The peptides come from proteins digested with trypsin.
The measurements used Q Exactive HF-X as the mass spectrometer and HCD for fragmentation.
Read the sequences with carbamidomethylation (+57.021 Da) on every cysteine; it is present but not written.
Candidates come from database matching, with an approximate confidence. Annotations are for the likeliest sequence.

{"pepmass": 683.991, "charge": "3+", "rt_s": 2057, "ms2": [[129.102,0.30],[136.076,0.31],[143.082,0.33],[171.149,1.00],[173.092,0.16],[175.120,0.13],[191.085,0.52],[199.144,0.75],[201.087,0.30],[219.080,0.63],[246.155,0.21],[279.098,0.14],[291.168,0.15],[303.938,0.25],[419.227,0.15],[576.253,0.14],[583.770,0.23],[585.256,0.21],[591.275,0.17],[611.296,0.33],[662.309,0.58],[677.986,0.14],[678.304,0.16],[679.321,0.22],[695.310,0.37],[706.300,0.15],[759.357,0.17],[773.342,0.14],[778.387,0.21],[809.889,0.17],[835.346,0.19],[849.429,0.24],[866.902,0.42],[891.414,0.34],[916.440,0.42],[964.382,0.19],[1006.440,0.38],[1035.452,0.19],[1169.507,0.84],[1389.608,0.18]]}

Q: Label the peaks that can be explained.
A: 175.120 (y1) | 246.155 (y2) | 591.275 (y5) | 706.300 (y6) | 835.346 (y7) | 964.382 (y8) | 1389.608 (y12) | 695.310 (y12^2) | 759.357 (y13^2) | 809.889 (y14^2) | 866.902 (y15^2) | 916.440 (y16^2) | 611.296 (y16^3) | 219.080 (b2) | 191.085 (a2) | 677.986 (prec-H2O^3) | 678.304 (prec-NH3^3)

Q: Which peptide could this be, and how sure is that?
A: SMVNTKPEKAEEDSEEAR, 90%